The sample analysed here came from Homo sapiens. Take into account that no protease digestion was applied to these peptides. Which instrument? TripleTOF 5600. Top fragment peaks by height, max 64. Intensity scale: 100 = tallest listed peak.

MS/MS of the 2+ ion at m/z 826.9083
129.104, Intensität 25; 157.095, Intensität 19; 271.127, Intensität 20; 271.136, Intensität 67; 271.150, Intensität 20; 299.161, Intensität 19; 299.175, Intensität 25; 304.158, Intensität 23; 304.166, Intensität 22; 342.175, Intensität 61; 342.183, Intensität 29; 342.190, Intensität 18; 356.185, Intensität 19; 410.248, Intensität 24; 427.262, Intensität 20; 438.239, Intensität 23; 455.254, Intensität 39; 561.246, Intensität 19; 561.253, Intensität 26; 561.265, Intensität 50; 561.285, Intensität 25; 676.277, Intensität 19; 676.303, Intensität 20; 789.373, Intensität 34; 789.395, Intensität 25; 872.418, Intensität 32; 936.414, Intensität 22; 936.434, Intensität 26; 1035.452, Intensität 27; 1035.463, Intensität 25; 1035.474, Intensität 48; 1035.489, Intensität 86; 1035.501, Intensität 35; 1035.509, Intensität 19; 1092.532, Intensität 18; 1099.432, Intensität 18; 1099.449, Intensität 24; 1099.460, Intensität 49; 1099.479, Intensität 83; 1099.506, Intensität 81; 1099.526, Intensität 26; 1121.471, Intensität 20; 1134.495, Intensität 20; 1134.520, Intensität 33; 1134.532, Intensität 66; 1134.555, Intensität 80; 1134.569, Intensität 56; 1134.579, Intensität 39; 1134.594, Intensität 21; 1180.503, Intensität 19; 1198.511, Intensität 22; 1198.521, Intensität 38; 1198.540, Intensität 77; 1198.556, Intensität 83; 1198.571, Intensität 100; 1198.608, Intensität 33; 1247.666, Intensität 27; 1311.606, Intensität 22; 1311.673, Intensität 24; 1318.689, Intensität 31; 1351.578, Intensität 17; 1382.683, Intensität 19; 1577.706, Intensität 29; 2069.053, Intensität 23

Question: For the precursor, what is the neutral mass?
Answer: Subtract 1.00728 from the m/z and multiply the result by 2: 1651.802 Da.

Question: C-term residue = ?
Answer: Glutamate, i.e. E.

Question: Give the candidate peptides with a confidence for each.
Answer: GVNAIVYM[+15.9949]IDAADRE [firm, 99%]

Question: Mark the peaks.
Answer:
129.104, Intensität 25 [a2]; 157.095, Intensität 19 [b2]; 271.127, Intensität 20 [?]; 271.136, Intensität 67 [b3]; 271.150, Intensität 20 [?]; 299.161, Intensität 19 [?]; 299.175, Intensität 25 [int. NAI]; 304.158, Intensität 23 [y2]; 304.166, Intensität 22 [?]; 342.175, Intensität 61 [b4]; 342.183, Intensität 29 [?]; 342.190, Intensität 18 [?]; 356.185, Intensität 19 [?]; 410.248, Intensität 24 [?]; 427.262, Intensität 20 [a5]; 438.239, Intensität 23 [b5-NH3]; 455.254, Intensität 39 [b5]; 561.246, Intensität 19 [?]; 561.253, Intensität 26 [?]; 561.265, Intensität 50 [y5]; 561.285, Intensität 25 [?]; 676.277, Intensität 19 [y6]; 676.303, Intensität 20 [?]; 789.373, Intensität 34 [y7]; 789.395, Intensität 25 [y14-H2O(2+)]; 872.418, Intensität 32 [?]; 936.414, Intensität 22 [y8]; 936.434, Intensität 26 [?]; 1035.452, Intensität 27 [?]; 1035.463, Intensität 25 [y9-CH4SO]; 1035.474, Intensität 48 [?]; 1035.489, Intensität 86 [?]; 1035.501, Intensität 35 [?]; 1035.509, Intensität 19 [?]; 1092.532, Intensität 18 [b10]; 1099.432, Intensität 18 [?]; 1099.449, Intensität 24 [?]; 1099.460, Intensität 49 [?]; 1099.479, Intensität 83 [y9]; 1099.506, Intensität 81 [?]; 1099.526, Intensität 26 [?]; 1121.471, Intensität 20 [?]; 1134.495, Intensität 20 [?]; 1134.520, Intensität 33 [?]; 1134.532, Intensität 66 [y10-CH4SO]; 1134.555, Intensität 80 [?]; 1134.569, Intensität 56 [?]; 1134.579, Intensität 39 [?]; 1134.594, Intensität 21 [?]; 1180.503, Intensität 19 [y10-H2O]; 1198.511, Intensität 22 [?]; 1198.521, Intensität 38 [?]; 1198.540, Intensität 77 [y10]; 1198.556, Intensität 83 [?]; 1198.571, Intensität 100 [?]; 1198.608, Intensität 33 [?]; 1247.666, Intensität 27 [?]; 1311.606, Intensität 22 [y11]; 1311.673, Intensität 24 [?]; 1318.689, Intensität 31 [?]; 1351.578, Intensität 17 [?]; 1382.683, Intensität 19 [y12]; 1577.706, Intensität 29 [y14-H2O]; 2069.053, Intensität 23 [?]

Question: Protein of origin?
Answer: ADP-ribosylation factor-like protein 8B (ARL8B, Q9NVJ2), residues 88 to 102.